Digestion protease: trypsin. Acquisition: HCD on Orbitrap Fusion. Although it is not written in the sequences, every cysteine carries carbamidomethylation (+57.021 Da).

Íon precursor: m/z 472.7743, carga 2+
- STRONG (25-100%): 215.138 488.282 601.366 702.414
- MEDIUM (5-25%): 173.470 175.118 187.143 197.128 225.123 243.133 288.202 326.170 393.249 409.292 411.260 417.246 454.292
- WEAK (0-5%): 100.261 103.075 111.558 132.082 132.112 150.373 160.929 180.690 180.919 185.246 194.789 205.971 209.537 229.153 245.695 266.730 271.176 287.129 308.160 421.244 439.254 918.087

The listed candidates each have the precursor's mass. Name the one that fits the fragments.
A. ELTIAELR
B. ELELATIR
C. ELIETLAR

The answer is A.

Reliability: 0.99
Peak identities: 175.118 (y(1)) | 288.202 (y(2)) | 417.246 (y(3)) | 488.282 (y(4)) | 601.366 (y(5)) | 702.414 (y(6)) | 243.133 (b(2)) | 271.176 (y(2)-17) | 225.123 (b(2)-18) | 326.170 (b(3)-18) | 439.254 (b(4)-18) | 215.138 (a(2))